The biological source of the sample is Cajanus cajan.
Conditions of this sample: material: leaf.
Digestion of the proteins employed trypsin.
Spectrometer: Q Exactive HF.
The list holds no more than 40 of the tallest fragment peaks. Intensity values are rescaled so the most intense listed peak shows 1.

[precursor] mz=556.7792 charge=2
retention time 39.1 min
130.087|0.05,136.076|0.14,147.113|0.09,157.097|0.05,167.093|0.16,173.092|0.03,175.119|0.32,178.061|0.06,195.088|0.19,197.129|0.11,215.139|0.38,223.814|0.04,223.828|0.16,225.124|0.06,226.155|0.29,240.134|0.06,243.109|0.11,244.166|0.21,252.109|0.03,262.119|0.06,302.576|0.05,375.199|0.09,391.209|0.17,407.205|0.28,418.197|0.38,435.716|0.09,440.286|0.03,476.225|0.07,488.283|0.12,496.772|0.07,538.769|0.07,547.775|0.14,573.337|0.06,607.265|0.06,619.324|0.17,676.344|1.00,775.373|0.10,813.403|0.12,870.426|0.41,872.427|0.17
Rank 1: EIGHGMLAER
Match confidence: 0.99
Modifications: none; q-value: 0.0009; Protein: polyribonucleotide nucleotidyltransferase (KK1_018476, A0A151TA23); Residues whose order the peaks leave open: E1-I2, A8-E9
Fragment ions: 676.344 (y6); 870.426 (y8); 215.139 (a2); 175.119 (y1); 407.205 (y7++); 195.088 (int(GH)); 619.324 (y5); 167.093 (int(GH-CO)); 547.775 (prec-H2O++); 488.283 (y4); 813.403 (y7); 375.199 (y3); 435.716 (y8++); 476.225 (b5-H2O); 225.124 (b2-H2O); 607.265 (b6-H2O); 252.109 (int(GHG))